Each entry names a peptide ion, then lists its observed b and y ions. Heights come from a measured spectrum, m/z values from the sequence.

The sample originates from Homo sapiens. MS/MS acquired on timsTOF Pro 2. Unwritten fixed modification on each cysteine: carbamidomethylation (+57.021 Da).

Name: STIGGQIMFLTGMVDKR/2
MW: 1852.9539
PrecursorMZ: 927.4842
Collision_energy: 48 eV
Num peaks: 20
303.214 59 y2
359.193 45 b4
418.241 58 y3
517.309 70 y4
544.273 34 b6
648.350 44 y5
657.357 56 b7
705.371 69 y6
788.397 32 b8
806.419 81 y7
919.503 100 y8
935.466 42 b9
1048.550 31 b10
1066.571 47 y9
1197.612 39 y10
1310.696 30 y11
1436.728 44 b14
1438.755 29 y12
1551.755 58 b15
1552.797 38 y14

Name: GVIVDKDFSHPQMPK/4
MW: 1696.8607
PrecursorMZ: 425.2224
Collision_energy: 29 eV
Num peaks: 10
244.166 82 y2
486.242 41 y8(2+)
503.265 52 y4
600.317 83 y5
607.803 87 y10(2+)
714.851 93 y12(2+)
737.376 79 y6
824.408 77 y7
971.477 100 y8
1086.504 66 y9

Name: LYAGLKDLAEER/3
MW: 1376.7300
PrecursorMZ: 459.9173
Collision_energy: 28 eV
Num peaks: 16
304.162 63 y2
348.192 3 b3
430.727 100 y7(2+)
433.204 31 y3
487.269 45 y8(2+)
504.241 18 y4
515.780 33 y9(2+)
551.299 82 y10(2+)
617.325 36 y5
632.830 34 y11(2+)
732.352 81 y6
761.419 29 b7
860.447 65 y7
874.503 14 b8
973.531 31 y8
1030.553 26 y9

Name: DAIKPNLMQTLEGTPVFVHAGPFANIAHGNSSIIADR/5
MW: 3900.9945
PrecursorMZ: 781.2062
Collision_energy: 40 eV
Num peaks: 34
361.183 26 y3
376.719 63 b7(2+)
474.267 27 y4
506.268 39 b9(2+)
535.273 61 y10(2+)
556.792 71 b10(2+)
570.791 57 y11(2+)
587.351 22 y5
613.334 19 b11(2+)
639.346 29 b6
719.873 44 y14(2+)
752.430 87 b7
761.415 15 y7
805.416 9 b15(2+)
841.934 42 y16(2+)
870.445 36 y17(2+)
875.458 49 y8
883.471 64 b8
905.963 23 y18(2+)
932.480 41 y9
974.493 100 y19(2+)
1011.529 19 b9
1024.027 35 y20(2+)
1069.538 25 y10
1097.561 4 y21(2+)
1112.577 25 b10
1140.576 63 y11
1147.095 32 y22(2+)
1195.622 41 y23(2+)
1246.146 32 y24(2+)
1253.660 19 y12
1274.656 25 y25(2+)
1367.703 33 y13
1395.720 4 y27(2+)

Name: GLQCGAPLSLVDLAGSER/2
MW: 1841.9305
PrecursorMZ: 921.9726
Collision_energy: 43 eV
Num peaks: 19
299.171 100 b3
448.215 75 y4
459.202 52 b4
516.224 64 b5
519.252 56 y5
587.261 79 b6
632.336 46 y6
684.313 56 b7
747.363 19 y7
797.397 44 b8
846.432 79 y8
884.429 8 b9
959.516 68 y9
1046.548 25 y10
1096.582 20 b11
1211.609 43 b12
1256.684 100 y12
1327.722 35 y13
1384.743 61 y14

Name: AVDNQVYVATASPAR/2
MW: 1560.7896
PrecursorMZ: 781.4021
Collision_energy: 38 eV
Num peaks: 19
286.140 27 b3
343.209 29 y3
400.183 33 b4
430.241 21 y4
501.278 29 y5
528.241 37 b5
602.326 49 y6
627.310 29 b6
673.363 50 y7
772.431 47 y8
790.373 28 b7
889.441 37 b8
935.495 100 y9
960.479 35 b9
1034.563 33 y10
1061.526 20 b10
1132.563 28 b11
1162.621 22 y11
1391.691 25 y13

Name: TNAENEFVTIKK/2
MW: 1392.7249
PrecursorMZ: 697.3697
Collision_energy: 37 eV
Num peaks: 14
216.098 100 b2
388.292 64 y3
416.178 69 b4
489.340 71 y4
588.408 63 y5
659.263 48 b6
735.476 52 y6
806.332 97 b7
864.519 51 y7
905.400 38 b8
978.562 61 y8
1006.448 56 b9
1107.604 72 y9
1178.642 64 y10

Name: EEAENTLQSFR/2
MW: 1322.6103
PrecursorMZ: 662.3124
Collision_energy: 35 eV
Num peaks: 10
409.219 47 y3
459.172 52 b4
537.278 69 y4
573.215 54 b5
650.362 100 y5
751.410 44 y6
865.453 81 y7
994.495 78 y8
1002.437 50 b9
1065.532 64 y9

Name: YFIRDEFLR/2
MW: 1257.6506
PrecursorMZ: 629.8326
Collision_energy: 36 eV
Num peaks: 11
311.139 30 b2
435.271 83 y3
564.314 21 y4
580.324 34 b4
679.341 52 y5
695.351 44 b5
824.394 19 b6
835.442 7 y6
948.526 19 y7
971.462 100 b7
1084.546 41 b8

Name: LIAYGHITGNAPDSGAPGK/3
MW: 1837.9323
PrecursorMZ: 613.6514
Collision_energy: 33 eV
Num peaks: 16
227.175 62 b2
301.187 51 y3
364.682 94 y8(2+)
463.758 8 b9(2+)
516.278 39 y6
556.298 79 b11(2+)
631.305 44 y7
655.356 56 b6
661.328 100 y14(2+)
689.839 74 y15(2+)
728.357 54 y8
806.889 64 y17(2+)
863.431 50 y18(2+)
970.459 17 y11
1071.506 47 y12
1378.671 40 y15

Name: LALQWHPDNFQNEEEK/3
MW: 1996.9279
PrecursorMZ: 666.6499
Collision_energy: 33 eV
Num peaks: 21
426.271 24 b4
462.209 25 y7(2+)
611.804 35 b10(2+)
612.350 21 b5
625.270 44 y10(2+)
648.284 21 y5
693.800 28 y11(2+)
749.409 24 b6
776.342 12 y6
786.839 41 y12(2+)
850.869 28 y13(2+)
861.897 19 b14(2+)
907.411 100 y14(2+)
923.411 29 y7
942.929 51 y15(2+)
961.489 24 b8
1037.453 11 y8
1152.480 16 y9
1222.600 14 b10
1249.533 36 y10
1386.592 16 y11